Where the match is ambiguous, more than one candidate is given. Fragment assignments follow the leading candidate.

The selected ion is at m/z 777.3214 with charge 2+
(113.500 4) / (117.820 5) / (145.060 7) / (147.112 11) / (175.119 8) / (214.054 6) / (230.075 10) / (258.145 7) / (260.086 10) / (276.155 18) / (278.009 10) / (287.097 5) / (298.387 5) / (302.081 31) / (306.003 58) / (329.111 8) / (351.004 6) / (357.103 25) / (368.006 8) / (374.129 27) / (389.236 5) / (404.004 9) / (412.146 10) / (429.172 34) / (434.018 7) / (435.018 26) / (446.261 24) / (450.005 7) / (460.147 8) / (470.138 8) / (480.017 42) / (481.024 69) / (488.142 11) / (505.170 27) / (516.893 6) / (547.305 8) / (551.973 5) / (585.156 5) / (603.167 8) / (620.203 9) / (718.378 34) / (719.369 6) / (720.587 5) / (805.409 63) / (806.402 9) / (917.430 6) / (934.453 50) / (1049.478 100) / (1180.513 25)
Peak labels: b2 145.060; y1 147.112; DN internal 230.075; y2-18 258.145; b3 260.086; y2 276.155; GDN internal 287.097; b4-17 357.103; b4 374.129; y3 389.236; y4 446.261; b5-17 488.142; b5 505.170; y5 547.305; b6-17 603.167; b6 620.203; y7 718.378; y8 805.409; y9-17 917.430; y9 934.453; y10 1049.478; y11 1180.513
Proposed peptide: SGDNMDESGNTGLEK
Estimated probability: 99%
Also possible: -
Mods: none
Elemental formula: C59H96N18O29S
Calculated monoisotopic mass: 1552.6311 Da
Error: -1.9 ppm
Bonds covered: 12 of 14
Order not shown by the fragments: S1-G2, G9-N10

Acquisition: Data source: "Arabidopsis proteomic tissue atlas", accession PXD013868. In terms of species, the sample is from Arabidopsis thaliana. Recorded for this sample: strain: Columbia-0; genotype: wild type. Digestion protease: trypsin. Fragmentation by HCD; spectra measured on Q Exactive HF.